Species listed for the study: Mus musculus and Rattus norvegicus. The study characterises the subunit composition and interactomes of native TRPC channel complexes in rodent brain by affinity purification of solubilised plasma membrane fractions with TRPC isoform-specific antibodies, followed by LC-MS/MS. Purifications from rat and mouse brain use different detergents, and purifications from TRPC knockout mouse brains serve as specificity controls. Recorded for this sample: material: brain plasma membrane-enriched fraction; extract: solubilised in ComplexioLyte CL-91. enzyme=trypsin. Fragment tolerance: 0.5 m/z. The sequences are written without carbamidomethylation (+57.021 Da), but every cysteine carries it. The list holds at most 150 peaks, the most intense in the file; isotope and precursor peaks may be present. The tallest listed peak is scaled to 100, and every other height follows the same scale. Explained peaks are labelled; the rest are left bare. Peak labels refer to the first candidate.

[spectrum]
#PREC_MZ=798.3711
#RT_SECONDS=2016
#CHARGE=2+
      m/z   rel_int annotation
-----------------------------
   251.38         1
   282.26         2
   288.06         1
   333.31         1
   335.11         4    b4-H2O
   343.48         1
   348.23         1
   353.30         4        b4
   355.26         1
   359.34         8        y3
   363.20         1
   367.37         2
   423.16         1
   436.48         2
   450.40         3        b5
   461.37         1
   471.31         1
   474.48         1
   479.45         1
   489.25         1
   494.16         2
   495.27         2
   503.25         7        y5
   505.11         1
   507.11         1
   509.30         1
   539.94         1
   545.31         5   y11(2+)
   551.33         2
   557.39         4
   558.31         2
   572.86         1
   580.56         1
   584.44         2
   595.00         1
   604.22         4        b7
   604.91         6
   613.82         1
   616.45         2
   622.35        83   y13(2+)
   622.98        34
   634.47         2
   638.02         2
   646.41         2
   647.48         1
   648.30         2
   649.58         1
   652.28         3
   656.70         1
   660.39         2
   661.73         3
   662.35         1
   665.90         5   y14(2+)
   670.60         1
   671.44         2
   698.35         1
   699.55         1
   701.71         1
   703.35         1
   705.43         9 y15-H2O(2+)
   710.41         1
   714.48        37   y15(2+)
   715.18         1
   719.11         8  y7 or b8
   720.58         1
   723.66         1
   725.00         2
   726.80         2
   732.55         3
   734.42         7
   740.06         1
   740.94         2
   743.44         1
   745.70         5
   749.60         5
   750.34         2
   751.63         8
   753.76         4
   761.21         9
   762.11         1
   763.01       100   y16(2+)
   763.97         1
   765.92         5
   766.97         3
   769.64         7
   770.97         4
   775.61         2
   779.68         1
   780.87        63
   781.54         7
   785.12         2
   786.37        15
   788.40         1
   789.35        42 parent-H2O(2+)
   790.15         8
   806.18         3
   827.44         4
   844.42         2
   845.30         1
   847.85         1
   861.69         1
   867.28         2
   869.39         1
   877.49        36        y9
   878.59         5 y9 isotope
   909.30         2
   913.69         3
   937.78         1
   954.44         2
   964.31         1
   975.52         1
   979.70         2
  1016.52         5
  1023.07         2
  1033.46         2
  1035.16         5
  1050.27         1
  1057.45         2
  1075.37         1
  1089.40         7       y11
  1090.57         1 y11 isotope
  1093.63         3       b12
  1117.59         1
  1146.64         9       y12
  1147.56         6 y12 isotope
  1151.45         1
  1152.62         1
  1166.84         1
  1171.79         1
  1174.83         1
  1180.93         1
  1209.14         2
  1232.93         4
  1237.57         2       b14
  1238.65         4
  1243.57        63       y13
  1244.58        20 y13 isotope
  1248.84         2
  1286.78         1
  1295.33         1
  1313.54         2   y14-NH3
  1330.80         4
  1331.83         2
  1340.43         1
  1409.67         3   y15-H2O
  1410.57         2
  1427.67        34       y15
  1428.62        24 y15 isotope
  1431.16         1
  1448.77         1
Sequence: APPSPGPDASSEGSPSR
How sure: very high, 99%
Mods: none
Error: +3.3 ppm
Cleavages seen: 10 of 16
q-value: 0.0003
Order not fixed by the main ion series: A9-E12, G13-S14, P15-R17